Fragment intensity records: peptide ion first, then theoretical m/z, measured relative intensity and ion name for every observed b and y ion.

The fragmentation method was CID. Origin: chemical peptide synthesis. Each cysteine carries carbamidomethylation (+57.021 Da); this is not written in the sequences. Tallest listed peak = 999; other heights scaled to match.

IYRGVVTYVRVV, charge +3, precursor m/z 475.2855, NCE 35
187.132|21 = y(3)^2
217.132|41 = b(3)^2
217.155|41 = y(2)
236.666|197 = y(4)^2
277.155|32 = b(2)
295.176|59 = b(5)^2
318.197|465 = y(5)^2
344.711|256 = b(6)^2
368.721|877 = y(6)^2
373.256|572 = y(3)
395.235|523 = b(7)^2
418.255|223 = y(7)^2
433.256|43 = b(3)
467.790|228 = y(8)^2
472.324|41 = y(4)
490.277|15 = b(4)
496.300|4 = y(9)^2
526.300|149 = b(9)^2
574.351|37 = y(10)^2
589.346|234 = b(5)
604.351|148 = b(10)^2
635.388|999 = y(5)
653.885|442 = b(11)^2
655.883|104 = y(11)^2
688.414|684 = b(6)
736.435|964 = y(6)
789.462|286 = b(7)
835.504|89 = y(7)
934.572|3 = y(8)
952.525|50 = b(8)
1051.594|2 = b(9)

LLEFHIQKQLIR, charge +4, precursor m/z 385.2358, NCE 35
175.119|97 = y(1)
201.147|44 = y(3)^2
227.175|196 = b(2)
262.505|7 = y(6)^3
265.176|18 = y(4)^2
288.203|40 = y(2)
300.199|170 = y(7)^3
320.676|44 = b(5)^2
329.224|58 = y(5)^2
337.199|9 = b(8)^3
356.218|50 = b(3)
377.218|184 = b(6)^2
379.885|11 = b(9)^3
393.253|15 = y(6)^2
394.908|104 = y(9)^3
401.287|32 = y(3)
417.580|7 = b(10)^3
437.923|802 = y(10)^3
441.248|11 = b(7)^2
449.795|48 = y(7)^2
475.617|999 = y(11)^3
503.286|15 = b(4)
505.295|109 = b(8)^2
518.325|41 = y(8)^2
529.346|49 = y(4)
569.324|34 = b(9)^2
591.859|95 = y(9)^2
640.345|28 = b(5)
656.380|39 = y(10)^2
657.441|23 = y(5)
682.408|3 = b(11)^2
785.499|2 = y(6)
881.488|6 = b(7)
898.583|2 = y(7)

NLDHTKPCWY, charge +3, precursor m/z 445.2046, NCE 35
182.081|430 = y(1)
228.134|182 = b(2)
343.161|9 = b(3)
355.185|555 = b(6)^2
368.160|45 = y(2)
377.173|7 = y(5)^2
480.220|9 = b(4)
483.727|66 = b(8)^2
496.226|40 = y(7)^2
528.191|11 = y(3)
553.740|999 = y(8)^2
576.766|647 = b(9)^2
581.268|34 = b(5)
610.282|269 = y(9)^2
625.244|72 = y(4)
709.363|189 = b(6)
753.339|5 = y(5)
854.387|3 = y(6)
966.446|1 = b(8)

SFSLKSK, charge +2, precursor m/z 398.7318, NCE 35
147.113|42 = y(1)
234.145|43 = y(2)
235.108|222 = b(2)
238.166|1 = y(4)^2
281.682|38 = y(5)^2
282.163|1 = b(5)^2
322.140|45 = b(3)
325.679|3 = b(6)^2
355.216|99 = y(6)^2
362.240|44 = y(3)
435.224|9 = b(4)
475.324|108 = y(4)
562.356|999 = y(5)
563.319|276 = b(5)
650.351|145 = b(6)
709.424|13 = y(6)

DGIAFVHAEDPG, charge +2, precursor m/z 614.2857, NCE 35
173.056|38 = b(2)
173.092|38 = y(2)
286.140|134 = b(3)
288.119|176 = y(3)
313.132|3 = y(6)^2
357.177|79 = b(4)
406.208|1 = b(8)^2
417.162|9 = y(4)
436.201|3 = y(8)^2
471.719|42 = y(9)^2
488.199|20 = y(5)
504.245|79 = b(5)
528.243|76 = b(10)^2
528.261|76 = y(10)^2
556.772|41 = y(11)^2
576.770|132 = b(11)^2
603.314|42 = b(6)
625.258|102 = y(6)
724.326|181 = y(7)
740.373|30 = b(7)
811.410|27 = b(8)
871.394|246 = y(8)
940.452|427 = b(9)
942.432|419 = y(9)
1055.479|999 = b(10)
1055.516|999 = y(10)
1112.537|1 = y(11)

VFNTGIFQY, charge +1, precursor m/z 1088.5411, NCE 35
310.140|13 = y(2)
361.187|13 = b(3)
457.208|173 = y(3)
462.235|41 = b(4)
519.256|88 = b(5)
570.292|138 = y(4)
627.314|117 = y(5)
632.340|596 = b(6)
728.361|338 = y(6)
779.409|364 = b(7)
842.404|380 = y(7)
907.467|999 = b(8)
989.473|41 = y(8)

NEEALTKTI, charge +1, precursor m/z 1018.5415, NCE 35
361.245|56 = y(3)
373.135|81 = b(3)
444.173|270 = b(4)
462.292|117 = y(4)
557.257|230 = b(5)
575.376|72 = y(5)
646.413|110 = y(6)
658.304|393 = b(6)
775.456|124 = y(7)
786.399|186 = b(7)
887.447|999 = b(8)
904.499|21 = y(8)

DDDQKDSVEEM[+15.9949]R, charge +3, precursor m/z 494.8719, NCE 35
175.119|55 = y(1)
226.102|24 = y(3)^2
231.061|128 = b(2)
290.623|93 = y(4)^2
322.154|87 = y(2)
340.158|74 = y(5)^2
346.088|57 = b(3)
359.138|45 = b(6)^2
383.674|18 = y(6)^2
441.187|39 = y(7)^2
451.197|327 = y(3)
452.188|267 = b(8)^2
474.147|174 = b(4)
505.235|91 = y(8)^2
516.709|133 = b(9)^2
569.264|103 = y(9)^2
580.240|999 = y(4)
581.231|290 = b(10)^2
602.242|37 = b(5)
626.777|550 = y(10)^2
654.748|33 = b(11)^2
679.308|49 = y(5)
684.291|20 = y(11)^2
717.269|67 = b(6)
766.340|12 = y(6)
804.301|186 = b(7)
881.367|5 = y(7)
903.369|96 = b(8)
1009.462|1 = y(8)
1032.412|7 = b(9)
1161.454|2 = b(10)

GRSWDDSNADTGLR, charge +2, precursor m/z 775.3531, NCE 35
288.203|5 = y(2)
301.162|8 = b(3)
345.224|17 = y(3)
373.693|1 = y(7)^2
417.209|2 = y(8)^2
446.272|827 = y(4)
459.689|7 = b(8)^2
487.241|20 = b(4)
495.207|3 = b(9)^2
532.236|3 = y(10)^2
552.721|3 = b(10)^2
561.299|37 = y(5)
602.268|465 = b(5)
603.245|123 = b(11)^2
625.276|8 = y(11)^2
631.755|9 = b(12)^2
632.336|35 = y(6)
688.297|7 = b(13)^2
717.295|699 = b(6)
746.379|37 = y(7)
746.842|37 = y(13)^2
804.327|10 = b(7)
833.411|705 = y(8)
918.370|22 = b(8)
948.438|488 = y(9)
989.407|30 = b(9)
1063.465|70 = y(10)
1104.434|999 = b(10)
1205.482|22 = b(11)
1249.544|31 = y(11)
1262.503|26 = b(12)
1336.576|66 = y(12)
1375.587|58 = b(13)

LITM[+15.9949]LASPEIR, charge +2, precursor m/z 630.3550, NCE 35
227.175|45 = b(2)
288.203|68 = y(2)
301.169|10 = y(5)^2
328.223|60 = b(3)
393.229|10 = y(7)^2
417.246|21 = y(3)
466.747|86 = y(8)^2
475.258|130 = b(4)
514.298|613 = y(4)
517.271|999 = y(9)^2
573.813|65 = y(10)^2
588.343|422 = b(5)
601.330|988 = y(5)
659.380|425 = b(6)
672.367|689 = y(6)
746.412|265 = b(7)
785.452|258 = y(7)
843.464|6 = b(8)
932.487|87 = y(8)
972.507|57 = b(9)
1033.535|194 = y(9)
1085.591|92 = b(10)
1146.619|1 = y(10)

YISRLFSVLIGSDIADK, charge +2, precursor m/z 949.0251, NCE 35
277.155|4 = b(2)
333.177|56 = y(3)
364.187|9 = b(3)
446.261|206 = y(4)
466.258|8 = y(9)^2
520.288|44 = b(4)
540.316|9 = b(9)^2
559.309|49 = y(11)^2
561.288|77 = y(5)
596.858|24 = b(10)^2
625.369|13 = b(11)^2
632.843|14 = y(12)^2
633.372|61 = b(5)
648.320|69 = y(6)
689.385|55 = y(13)^2
705.341|600 = y(7)
726.398|31 = b(13)^2
767.435|59 = y(14)^2
780.440|196 = b(6)
782.940|32 = b(14)^2
810.951|123 = y(15)^2
818.425|253 = y(8)
818.459|253 = b(15)^2
867.472|171 = b(7)
867.493|171 = y(16)^2
875.972|93 = b(16)^2
931.509|692 = y(9)
966.541|325 = b(8)
1030.578|78 = y(10)
1079.625|541 = b(9)
1117.610|153 = y(11)
1192.709|999 = b(10)
1249.730|154 = b(11)
1264.678|73 = y(12)
1336.762|101 = b(12)
1377.762|80 = y(13)
1451.789|530 = b(13)
1533.864|14 = y(14)
1564.873|235 = b(14)
1620.896|14 = y(15)
1635.911|219 = b(15)
1733.980|6 = y(16)
1750.937|369 = b(16)

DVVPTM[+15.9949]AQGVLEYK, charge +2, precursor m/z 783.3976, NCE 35
310.176|14 = y(2)
314.171|17 = b(3)
411.224|3 = b(4)
439.219|11 = y(3)
454.248|1 = y(8)^2
512.271|5 = b(5)
552.303|25 = y(4)
578.289|3 = y(10)^2
626.816|999 = y(11)^2
651.371|8 = y(5)
659.307|13 = b(6)
676.350|180 = y(12)^2
708.393|24 = y(6)
725.884|56 = y(13)^2
730.344|30 = b(7)
836.451|13 = y(7)
858.403|17 = b(8)
907.488|17 = y(8)
915.424|3 = b(9)
1014.492|20 = b(10)
1054.524|12 = y(9)
1127.577|13 = b(11)
1155.571|6 = y(10)
1252.624|165 = y(11)
1256.619|14 = b(12)
1351.693|2 = y(12)
1419.682|11 = b(13)

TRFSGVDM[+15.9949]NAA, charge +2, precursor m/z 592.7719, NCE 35
258.156|32 = b(2)
275.135|11 = y(3)
275.143|11 = b(5)^2
382.190|1 = b(7)^2
405.224|35 = b(3)
422.170|22 = y(4)
455.708|9 = b(8)^2
492.257|49 = b(4)
512.729|112 = b(9)^2
537.197|101 = y(5)
548.248|999 = b(10)^2
549.278|38 = b(5)
636.266|8 = y(6)
648.346|204 = b(6)
693.287|26 = y(7)
763.373|40 = b(7)
780.319|14 = y(8)
910.409|48 = b(8)
927.388|56 = y(9)
1024.452|28 = b(9)

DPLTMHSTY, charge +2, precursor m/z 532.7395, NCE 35
182.081|503 = y(1)
213.087|109 = b(2)
254.114|56 = y(4)^2
283.129|100 = y(2)
326.171|349 = b(3)
348.163|24 = b(6)^2
370.158|85 = y(6)^2
370.161|85 = y(3)
391.679|66 = b(7)^2
426.700|150 = y(7)^2
427.219|506 = b(4)
442.203|568 = b(8)^2
475.226|550 = y(8)^2
507.220|208 = y(4)
558.259|99 = b(5)
638.260|615 = y(5)
695.318|179 = b(6)
739.308|942 = y(6)
782.350|138 = b(7)
852.392|266 = y(7)
883.398|999 = b(8)
949.445|7 = y(8)